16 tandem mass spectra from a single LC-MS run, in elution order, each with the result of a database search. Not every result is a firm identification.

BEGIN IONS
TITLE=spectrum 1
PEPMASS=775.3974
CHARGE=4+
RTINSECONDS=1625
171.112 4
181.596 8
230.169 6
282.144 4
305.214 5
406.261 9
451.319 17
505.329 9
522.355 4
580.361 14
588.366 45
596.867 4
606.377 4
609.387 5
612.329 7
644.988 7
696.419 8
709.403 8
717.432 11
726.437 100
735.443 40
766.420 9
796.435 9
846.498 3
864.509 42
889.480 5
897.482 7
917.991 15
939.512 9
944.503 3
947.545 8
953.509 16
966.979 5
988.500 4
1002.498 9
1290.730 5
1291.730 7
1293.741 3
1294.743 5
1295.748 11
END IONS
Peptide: (+304.21)-RK(+304.21)EST(+79.97)PETEEGAPTTSEEK(+304.21) (moderate); or (+304.21)-RK(+304.21)ES(+79.97)TPETEEGAPTTSEEK(+304.21) (very low)
Peaks accounted for, assuming the first: whole tag (305.214) | y1 (451.319) | y2 (580.361) | b5-H3PO4++ (596.867) | y9++ (612.329) | b11+++ (644.988) | y3 (709.403) | y4 (796.435) | b10-H3PO4++ (889.480) | y5 (897.482) | b11-H3PO4++ (917.991) | b12-H3PO4++ (953.509) | b11++ (966.979) | b12++ (1002.498)

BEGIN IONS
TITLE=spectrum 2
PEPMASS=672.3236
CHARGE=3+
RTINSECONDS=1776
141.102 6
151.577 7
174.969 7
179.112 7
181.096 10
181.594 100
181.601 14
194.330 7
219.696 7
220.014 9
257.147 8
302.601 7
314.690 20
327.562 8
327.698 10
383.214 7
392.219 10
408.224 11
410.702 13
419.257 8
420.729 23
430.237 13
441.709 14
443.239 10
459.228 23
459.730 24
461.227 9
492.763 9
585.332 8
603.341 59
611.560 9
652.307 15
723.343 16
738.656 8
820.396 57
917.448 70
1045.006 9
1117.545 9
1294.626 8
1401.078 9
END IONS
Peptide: (+304.21)-NTT(+79.97)PTGAAPPAGMTSTR (low); or (+304.21)-NT(+79.97)TPTGAAPPAGMTSTR (very low)
Peaks accounted for, assuming the first: y8++ (410.702) | b1 (419.257) | y9++ (459.228) | y9++ M+1 (459.730) | b3-H3PO4 (603.341) | y6 (652.307) | y7 (723.343) | y8 (820.396) | y9 (917.448)

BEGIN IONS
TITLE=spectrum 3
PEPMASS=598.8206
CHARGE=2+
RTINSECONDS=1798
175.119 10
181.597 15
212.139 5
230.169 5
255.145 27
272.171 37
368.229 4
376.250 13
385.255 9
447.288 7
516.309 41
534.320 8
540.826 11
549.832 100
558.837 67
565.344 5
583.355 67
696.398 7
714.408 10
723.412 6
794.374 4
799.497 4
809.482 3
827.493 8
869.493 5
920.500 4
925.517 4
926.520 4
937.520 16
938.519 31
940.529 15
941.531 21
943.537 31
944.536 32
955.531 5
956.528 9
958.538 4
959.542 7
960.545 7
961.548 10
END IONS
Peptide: (+304.21)-AAS(+79.97)PTLPR (very high)
Elemental formula: C43[13C]7H87N12[15N]2O17P
Precursor mass error: -1.7 ppm
Peaks accounted for: y1 (175.119) | y2-NH3 (255.145) | y2 (272.171) | y3-NH3 (368.229) | b1 (376.250) | y3 (385.255) | b2 (447.288) | b3-H3PO4 (516.309) | p-H3PO4++ (549.832) | y5-H2O (565.344) | y5 (583.355) | b5-H3PO4 (714.408) | y7-H3PO4 (723.412) | b5-H2O (794.374) | b6-H3PO4 (827.493)

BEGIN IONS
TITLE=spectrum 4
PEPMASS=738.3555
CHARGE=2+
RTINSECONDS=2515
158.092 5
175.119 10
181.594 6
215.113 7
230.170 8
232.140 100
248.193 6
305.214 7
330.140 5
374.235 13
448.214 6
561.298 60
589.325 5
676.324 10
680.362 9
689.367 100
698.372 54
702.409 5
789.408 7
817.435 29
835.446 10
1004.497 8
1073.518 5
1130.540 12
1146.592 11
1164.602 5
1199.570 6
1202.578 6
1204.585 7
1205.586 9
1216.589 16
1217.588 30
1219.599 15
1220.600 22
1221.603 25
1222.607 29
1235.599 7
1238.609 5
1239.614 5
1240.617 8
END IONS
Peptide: (+304.21)-S(+79.97)NTLDITDGR (very high)
Elemental formula: C51[13C]7H100N15[15N]2O25P
Precursor mass error: -1.7 ppm
Peaks accounted for: y1-NH3 (158.092) | y1 (175.119) | y2-NH3 (215.113) | y2 (232.140) | whole tag (305.214) | y3-NH3 (330.140) | y4 (448.214) | y5 (561.298) | b3-H3PO4 (589.325) | y6 (676.324) | p-H3PO4++ (689.367) | b4-H3PO4 (702.409) | y7 (789.408) | b5-H3PO4 (817.435) | y9 (1004.497) | b8-H3PO4 (1146.592)

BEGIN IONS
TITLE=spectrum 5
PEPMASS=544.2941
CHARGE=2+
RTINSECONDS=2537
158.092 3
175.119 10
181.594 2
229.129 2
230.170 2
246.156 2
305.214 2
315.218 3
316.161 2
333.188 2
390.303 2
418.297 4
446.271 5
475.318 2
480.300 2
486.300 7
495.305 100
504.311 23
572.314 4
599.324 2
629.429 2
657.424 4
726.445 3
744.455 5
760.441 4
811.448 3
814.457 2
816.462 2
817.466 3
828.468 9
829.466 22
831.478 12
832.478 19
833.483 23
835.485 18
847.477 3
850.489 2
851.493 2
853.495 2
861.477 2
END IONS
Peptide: (+304.21)-LGS(+79.97)LSAR (very high)
Elemental formula: C37[13C]7H80N11[15N]2O16P
Precursor mass error: -2.1 ppm
Peaks accounted for: y1-NH3 (158.092) | y1 (175.119) | y2-NH3 (229.129) | y2 (246.156) | whole tag (305.214) | y3-NH3 (316.161) | y3 (333.188) | a1 (390.303) | b1 (418.297) | y4 (446.271) | b2 (475.318) | p-H3PO4++ (495.305) | y6-H3PO4 (572.314) | b4-H3PO4 (657.424) | b5-H3PO4 (744.455)

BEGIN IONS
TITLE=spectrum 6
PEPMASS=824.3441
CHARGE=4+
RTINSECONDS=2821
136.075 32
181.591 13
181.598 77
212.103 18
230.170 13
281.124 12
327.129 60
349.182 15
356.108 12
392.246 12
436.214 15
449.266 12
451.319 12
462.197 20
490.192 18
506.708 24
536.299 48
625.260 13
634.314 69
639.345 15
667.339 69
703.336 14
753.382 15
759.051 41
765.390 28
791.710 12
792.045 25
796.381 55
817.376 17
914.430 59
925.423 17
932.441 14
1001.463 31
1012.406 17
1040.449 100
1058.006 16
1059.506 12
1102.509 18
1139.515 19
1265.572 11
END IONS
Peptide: (+304.21)-SGSMEEDVDTSPGGDYYTSPNS(+79.97)PTSSSR (very high)
Elemental formula: C125[13C]7H202N33[15N]2O59PS
Precursor mass error: -1.3 ppm
Peaks accounted for: immonium Y (136.075) | int. PN (212.103) | int. PGGD (327.129) | y3 (349.182) | b1 (392.246) | y4 (436.214) | b2 (449.266) | int. PGGDY (490.192) | y9++ (506.708) | b3 (536.299) | y6 (634.314) | a4 (639.345) | b4 (667.339) | y7-H3PO4 (703.336) | b5 (796.381) | y8-H3PO4 (817.376) | y9-H3PO4 (914.430) | b6 (925.423) | y10-H3PO4 (1001.463) | y9 (1012.406) | b7 (1040.449) | y11-H3PO4 (1102.509) | b8 (1139.515) | y12-H3PO4 (1265.572)

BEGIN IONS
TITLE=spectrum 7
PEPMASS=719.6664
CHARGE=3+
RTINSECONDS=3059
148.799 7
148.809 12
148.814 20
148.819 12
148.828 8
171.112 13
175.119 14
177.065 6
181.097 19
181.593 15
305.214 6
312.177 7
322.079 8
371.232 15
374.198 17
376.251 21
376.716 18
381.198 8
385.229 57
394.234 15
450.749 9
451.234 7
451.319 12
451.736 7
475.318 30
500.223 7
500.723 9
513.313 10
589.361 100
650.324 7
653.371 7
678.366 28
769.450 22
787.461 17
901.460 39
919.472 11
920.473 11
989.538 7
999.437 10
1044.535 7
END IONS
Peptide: (+304.21)-AVNPTMAAPGS(+79.97)PSLS(+79.97)HR (high); or (+304.21)-AVNPTMAAPGS(+79.97)PS(+79.97)LSHR (very low)
Elemental formula: C79[13C]7H144N24[15N]2O32P2S
Precursor mass error: -1.7 ppm
Peaks accounted for, assuming the first: y1 (175.119) | whole tag (305.214) | y2 (312.177) | int. PGS(+79.97) (322.079) | b1 (376.251) | y3-H3PO4 (381.198) | b2 (475.318) | y9-H3PO4++ (500.223) | y9-H3PO4++ M+1 (500.723) | b3 (589.361) | y6-H3PO4 (678.366) | b5-H2O (769.450) | b5 (787.461) | b7 (989.538) | y9-H3PO4 (999.437)

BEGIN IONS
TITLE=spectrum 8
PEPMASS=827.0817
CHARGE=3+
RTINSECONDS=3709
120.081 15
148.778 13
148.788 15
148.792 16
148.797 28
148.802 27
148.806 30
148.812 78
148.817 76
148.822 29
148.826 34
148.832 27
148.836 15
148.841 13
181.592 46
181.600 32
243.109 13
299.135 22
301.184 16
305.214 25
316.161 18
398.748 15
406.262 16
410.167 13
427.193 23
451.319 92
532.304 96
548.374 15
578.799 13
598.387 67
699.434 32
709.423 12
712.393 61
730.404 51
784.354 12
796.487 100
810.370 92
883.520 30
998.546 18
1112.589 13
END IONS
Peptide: (+304.21)-TGS(+79.97)PTPSNQLNDSPTFK(+304.21) (very high)
Elemental formula: C92[13C]14H170N23[15N]4O38P
Precursor mass error: -2.3 ppm
Peaks accounted for: immonium F (120.081) | int. NQ (243.109) | int. PSN (299.135) | whole tag (305.214) | y4++ (398.748) | b1 (406.262) | int. PSNQ (427.193) | y1 (451.319) | b3-H3PO4 (532.304) | y2 (598.387) | y3 (699.434) | b5-H3PO4 (730.404) | y4 (796.487) | b5-H2O (810.370) | y5 (883.520) | y6 (998.546) | y7 (1112.589)

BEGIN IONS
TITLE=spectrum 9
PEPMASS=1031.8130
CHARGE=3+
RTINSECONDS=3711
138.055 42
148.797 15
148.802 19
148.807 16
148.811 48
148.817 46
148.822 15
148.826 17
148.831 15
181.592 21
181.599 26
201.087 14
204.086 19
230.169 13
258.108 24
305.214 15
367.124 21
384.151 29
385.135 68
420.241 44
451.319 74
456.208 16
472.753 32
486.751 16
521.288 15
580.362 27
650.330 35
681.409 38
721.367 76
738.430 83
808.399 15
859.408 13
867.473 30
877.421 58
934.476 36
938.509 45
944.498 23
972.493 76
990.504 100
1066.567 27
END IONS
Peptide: (+304.21)-SEEASS(+79.97)LPNGDVAGEAEGAAEGTEK(+304.21) (high)
Elemental formula: C112[13C]14H204N29[15N]4O54P
Precursor mass error: -4.8 ppm
Peaks accounted for: int. EA (201.087) | int. AGE (258.108) | whole tag (305.214) | int. PNGD (384.151) | y1 (451.319) | b2 (521.288) | y2 (580.362) | b3 (650.330) | y3 (681.409) | b4 (721.367) | y4 (738.430) | b5 (808.399) | y5 (867.473) | b6-H3PO4 (877.421) | y6 (938.509) | b7-H3PO4 (990.504) | y8 (1066.567)

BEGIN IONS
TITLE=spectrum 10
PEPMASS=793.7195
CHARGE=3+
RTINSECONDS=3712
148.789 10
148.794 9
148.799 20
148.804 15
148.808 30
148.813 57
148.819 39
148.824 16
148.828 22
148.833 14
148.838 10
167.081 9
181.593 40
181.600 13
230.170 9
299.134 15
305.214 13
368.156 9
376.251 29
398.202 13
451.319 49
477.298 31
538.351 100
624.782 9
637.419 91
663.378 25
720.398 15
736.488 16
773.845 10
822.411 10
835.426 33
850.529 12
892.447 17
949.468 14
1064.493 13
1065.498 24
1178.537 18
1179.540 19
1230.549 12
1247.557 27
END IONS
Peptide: (+304.21)-ATWGDGGDNS(+79.97)PSNVVSK(+304.21) (moderate); or (+304.21)-ATWGDGGDNSPS(+79.97)NVVSK(+304.21) (very low)
Peaks accounted for, assuming the first: int. PSN (299.134) | whole tag (305.214) | b1 (376.251) | int. PSNV (398.202) | y1 (451.319) | b2 (477.298) | y2 (538.351) | y3 (637.419) | b3 (663.378) | b4 (720.398) | y4 (736.488) | b5 (835.426) | y5 (850.529) | b6 (892.447) | b7 (949.468) | b8 (1064.493) | b9 (1178.537) | b9 M+1 (1179.540) | b10-H3PO4 (1247.557)

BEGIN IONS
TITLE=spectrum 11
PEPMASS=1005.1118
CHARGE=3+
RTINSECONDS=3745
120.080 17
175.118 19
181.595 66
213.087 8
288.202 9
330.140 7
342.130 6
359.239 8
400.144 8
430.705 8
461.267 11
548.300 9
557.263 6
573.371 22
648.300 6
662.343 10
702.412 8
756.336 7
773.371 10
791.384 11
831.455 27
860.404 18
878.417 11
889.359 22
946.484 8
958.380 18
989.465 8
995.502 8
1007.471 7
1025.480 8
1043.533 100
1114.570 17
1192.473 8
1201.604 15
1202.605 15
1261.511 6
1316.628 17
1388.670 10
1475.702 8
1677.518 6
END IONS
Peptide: (+304.21)-SS(+79.97)SNESFSSNQSADSAPDEETLALR (low); or (+304.21)-SSS(+79.97)NESFSSNQSADSAPDEETLALR (very low); or (+304.21)-S(+79.97)SSNESFSSNQSADSAPDEETLALR (very low)
Peaks accounted for, assuming the first: immonium F (120.080) | y1 (175.118) | int. PD (213.087) | y2 (288.202) | int. SNQ (330.140) | int. PDE (342.130) | y3 (359.239) | b2-H3PO4 (461.267) | b3-H3PO4 (548.300) | y5 (573.371) | b4-H3PO4 (662.343) | y6 (702.412) | b5-H3PO4 (791.384) | y7 (831.455) | b6-H3PO4 (878.417) | b5 (889.359) | y8 (946.484) | b6-H2O (958.380) | b7-H3PO4 (1025.480) | y9 (1043.533) | y10 (1114.570) | b8-H2O (1192.473) | y11 (1201.604) | y11 M+1 (1202.605) | y12 (1316.628)

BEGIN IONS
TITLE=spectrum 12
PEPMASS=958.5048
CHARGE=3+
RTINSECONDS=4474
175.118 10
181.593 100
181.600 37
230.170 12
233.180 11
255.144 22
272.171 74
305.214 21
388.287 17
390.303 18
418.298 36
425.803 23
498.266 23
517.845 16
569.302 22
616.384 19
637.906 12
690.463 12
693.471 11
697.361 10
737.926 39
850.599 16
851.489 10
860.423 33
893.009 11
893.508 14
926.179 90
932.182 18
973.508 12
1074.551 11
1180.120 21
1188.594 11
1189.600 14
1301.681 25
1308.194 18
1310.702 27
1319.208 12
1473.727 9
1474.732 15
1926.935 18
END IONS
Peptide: (+304.21)-IK(+304.21)PSQS(+79.97)AGDINTIYQAPEPR (high); or (+304.21)-IK(+304.21)PS(+79.97)QSAGDINTIYQAPEPR (very low)
Elemental formula: C111[13C]14H204N29[15N]4O41P
Precursor mass error: -1.9 ppm
Peaks accounted for, assuming the first: y1 (175.118) | y2-NH3 (255.144) | y2 (272.171) | whole tag (305.214) | a1 (390.303) | b1 (418.298) | b2++ (425.803) | y4 (498.266) | b4++ (517.845) | y5 (569.302) | b6-H3PO4++ (616.384) | y6 (697.361) | b9-H3PO4++ (737.926) | b2 (850.599) | b11-H3PO4++ (851.489) | y7 (860.423) | y8 (973.508) | y9 (1074.551) | b16-NH3++ (1180.120) | y10 (1188.594) | y10 M+1 (1189.600) | y11 (1301.681) | y13 (1473.727) | y13 M+1 (1474.732)

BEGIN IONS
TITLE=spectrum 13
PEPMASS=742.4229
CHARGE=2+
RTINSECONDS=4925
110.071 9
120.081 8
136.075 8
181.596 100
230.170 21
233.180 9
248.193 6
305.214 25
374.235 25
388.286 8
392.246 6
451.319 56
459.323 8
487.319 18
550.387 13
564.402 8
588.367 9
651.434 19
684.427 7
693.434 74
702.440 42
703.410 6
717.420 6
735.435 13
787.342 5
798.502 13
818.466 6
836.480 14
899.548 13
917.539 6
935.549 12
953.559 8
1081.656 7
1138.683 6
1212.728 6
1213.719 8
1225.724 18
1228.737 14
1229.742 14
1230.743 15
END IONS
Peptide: (+304.21)-S(+79.97)ITFTVK(+304.21) (high)
Elemental formula: C53[13C]14H113N10[15N]4O20P
Precursor mass error: -2.1 ppm
Peaks accounted for: immonium F (120.081) | whole tag (305.214) | y1 (451.319) | b2-H3PO4 (487.319) | y2 (550.387) | b3-H3PO4 (588.367) | y3 (651.434) | p-H3PO4++ (693.434) | b4-H3PO4 (735.435) | y4 (798.502) | b5-H3PO4 (836.480) | y5 (899.548) | b6-H3PO4 (935.549)

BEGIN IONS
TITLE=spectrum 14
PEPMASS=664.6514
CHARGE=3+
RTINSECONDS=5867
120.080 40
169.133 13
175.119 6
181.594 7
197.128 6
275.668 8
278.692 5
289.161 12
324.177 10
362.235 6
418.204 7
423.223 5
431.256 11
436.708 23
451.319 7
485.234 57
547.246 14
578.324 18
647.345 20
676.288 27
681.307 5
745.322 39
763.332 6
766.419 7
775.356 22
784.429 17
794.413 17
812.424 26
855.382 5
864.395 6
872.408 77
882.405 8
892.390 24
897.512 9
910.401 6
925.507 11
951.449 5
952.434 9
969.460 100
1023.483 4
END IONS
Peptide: (+304.21)-GS(+79.97)FSFLPPVEEENR (very high)
Elemental formula: C80[13C]7H132N19[15N]2O30P
Precursor mass error: -1.9 ppm
Peaks accounted for: immonium F (120.080) | int. PV-CO (169.133) | y1 (175.119) | int. PV (197.128) | y2 (289.161) | b1 (362.235) | y3 (418.204) | int. PPVE (423.223) | b2-H3PO4 (431.256) | y7++ (436.708) | y8++ (485.234) | y4 (547.246) | b3-H3PO4 (578.324) | y5 (676.288) | int. PPVEEE (681.307) | b4-H2O (745.322) | b4 (763.332) | y6 (775.356) | b5-H3PO4 (812.424) | y7-NH3 (855.382) | y7 (872.408) | a5 (882.405) | b5-H2O (892.390) | b5 (910.401) | b6-H3PO4 (925.507) | y8-H2O (951.449) | y8-NH3 (952.434) | y8 (969.460) | b6 (1023.483)

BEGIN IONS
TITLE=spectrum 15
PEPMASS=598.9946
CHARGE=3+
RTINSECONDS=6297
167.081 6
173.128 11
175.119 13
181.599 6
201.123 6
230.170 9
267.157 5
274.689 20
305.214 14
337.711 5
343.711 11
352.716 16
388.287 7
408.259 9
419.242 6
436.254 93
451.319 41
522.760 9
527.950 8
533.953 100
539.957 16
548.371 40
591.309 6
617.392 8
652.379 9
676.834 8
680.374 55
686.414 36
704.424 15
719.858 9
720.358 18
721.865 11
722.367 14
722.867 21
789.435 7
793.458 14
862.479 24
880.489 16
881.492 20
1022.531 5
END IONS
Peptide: (+304.21)-MPFLSISS(+79.97)PK(+304.21) (high); or (+304.21)-MPFLSIS(+79.97)SPK(+304.21) (very low)
Elemental formula: C67[13C]14H134N13[15N]4O23PS
Precursor mass error: -1.6 ppm
Peaks accounted for, assuming the first: int. LS-CO (173.128) | int. LS (201.123) | y2++ (274.689) | whole tag (305.214) | y4-H3PO4++ (352.716) | a1 (408.259) | b1 (436.254) | y1 (451.319) | y2 (548.371) | y3-H3PO4 (617.392) | a3 (652.379) | b3 (680.374) | y4-H3PO4 (704.424) | b4 (793.458) | b5-H2O (862.479) | b5 (880.489)

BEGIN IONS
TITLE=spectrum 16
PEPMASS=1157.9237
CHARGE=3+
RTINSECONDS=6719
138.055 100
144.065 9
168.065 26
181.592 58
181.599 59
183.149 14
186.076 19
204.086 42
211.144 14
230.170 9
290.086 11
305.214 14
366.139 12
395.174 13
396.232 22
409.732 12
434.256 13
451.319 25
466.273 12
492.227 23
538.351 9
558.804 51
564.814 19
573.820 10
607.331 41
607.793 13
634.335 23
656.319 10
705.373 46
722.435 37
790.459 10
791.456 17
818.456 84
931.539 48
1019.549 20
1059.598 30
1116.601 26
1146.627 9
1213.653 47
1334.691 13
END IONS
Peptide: (+304.21)-EAEALLQSMGLTTDSPIVPPPMS(+79.97)PSSK(+304.21) (very high)
Elemental formula: C136[13C]14H250N31[15N]4O51PS2
Precursor mass error: -2.4 ppm
Peaks accounted for: int. PI-CO (183.149) | int. PI (211.144) | whole tag (305.214) | y5-H3PO4++ (396.232) | b1 (434.256) | y1 (451.319) | y2 (538.351) | y8-H3PO4++ (558.804) | y9-H3PO4++ (607.331) | y8++ (607.793) | b3 (634.335) | y9++ (656.319) | b4 (705.373) | y4 (722.435) | a5 (790.459) | y5-H3PO4 (791.456) | b5 (818.456) | b6 (931.539) | y7-H3PO4 (1019.549) | b7 (1059.598) | y8-H3PO4 (1116.601) | b8 (1146.627) | y9-H3PO4 (1213.653) | b10 (1334.691)

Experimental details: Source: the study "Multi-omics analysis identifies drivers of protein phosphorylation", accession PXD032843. The sample originates from Mus musculus. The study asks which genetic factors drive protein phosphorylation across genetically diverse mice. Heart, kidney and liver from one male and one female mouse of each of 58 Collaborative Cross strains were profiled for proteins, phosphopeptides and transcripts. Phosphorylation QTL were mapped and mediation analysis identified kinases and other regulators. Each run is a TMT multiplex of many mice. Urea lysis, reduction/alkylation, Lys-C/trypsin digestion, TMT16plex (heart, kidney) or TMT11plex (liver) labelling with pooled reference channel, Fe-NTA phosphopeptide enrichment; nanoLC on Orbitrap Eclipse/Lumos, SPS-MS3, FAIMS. Recorded for this sample: strain: Collaborative Cross strains (mixed in multiplex); material: heart; treatment: fasted 6 hours; extract: Fe-NTA phosphopeptide enrichment; multiplexed samples: male and female mice of 58 Collaborative Cross strains plus pooled reference. Proteins were cut into peptides with trypsin. Fragmentation | HCD.